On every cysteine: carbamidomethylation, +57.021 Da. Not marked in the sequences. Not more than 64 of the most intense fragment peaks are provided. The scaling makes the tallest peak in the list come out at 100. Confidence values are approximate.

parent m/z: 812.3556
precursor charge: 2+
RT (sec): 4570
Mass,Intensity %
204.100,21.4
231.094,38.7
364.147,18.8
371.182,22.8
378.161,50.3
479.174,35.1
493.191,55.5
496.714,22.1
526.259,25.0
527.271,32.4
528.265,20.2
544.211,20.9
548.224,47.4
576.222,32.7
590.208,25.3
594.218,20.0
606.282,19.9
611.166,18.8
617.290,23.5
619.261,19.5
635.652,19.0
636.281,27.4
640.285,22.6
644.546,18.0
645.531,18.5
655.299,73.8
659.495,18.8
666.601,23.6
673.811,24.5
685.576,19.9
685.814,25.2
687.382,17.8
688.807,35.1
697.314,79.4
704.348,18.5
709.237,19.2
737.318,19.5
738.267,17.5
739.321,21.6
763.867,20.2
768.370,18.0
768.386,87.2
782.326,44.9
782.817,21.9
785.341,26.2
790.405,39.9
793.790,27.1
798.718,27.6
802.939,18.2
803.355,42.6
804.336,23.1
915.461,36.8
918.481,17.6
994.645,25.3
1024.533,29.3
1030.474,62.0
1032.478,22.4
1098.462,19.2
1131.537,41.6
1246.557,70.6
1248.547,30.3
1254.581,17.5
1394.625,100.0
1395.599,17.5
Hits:
1) TEFDTDFLEFMTK (very high)
Modifications: none
Intensity explained: 41%
Cleavages seen: 8 of 12
Precursor neutral mass: 1622.697 Da
Peak annotations:
- 231.094: b2+
- 364.147: int(FDT)
- 378.161: b3+
- 479.174: int(FDTD)
- 493.191: b4+
- 526.259: y4+
- 576.222: b5-H2O+
- 655.299: y5+
- 688.807: y11-NH3++
- 697.314: y11++
- 768.386: y6+
- 803.355: precursor-H2O++
- 915.461: y7+
- 1030.474: y8+
- 1098.462: b9+
- 1131.537: y9+
- 1246.557: y10+

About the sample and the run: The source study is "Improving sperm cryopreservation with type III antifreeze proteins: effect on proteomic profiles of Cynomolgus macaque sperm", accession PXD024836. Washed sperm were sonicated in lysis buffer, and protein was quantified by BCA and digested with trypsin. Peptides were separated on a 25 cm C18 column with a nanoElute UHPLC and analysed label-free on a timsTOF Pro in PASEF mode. The sample: organism: Macaca fascicularis; material: sperm. The digest was prepared with trypsin. Analysis was carried out on timsTOF Pro.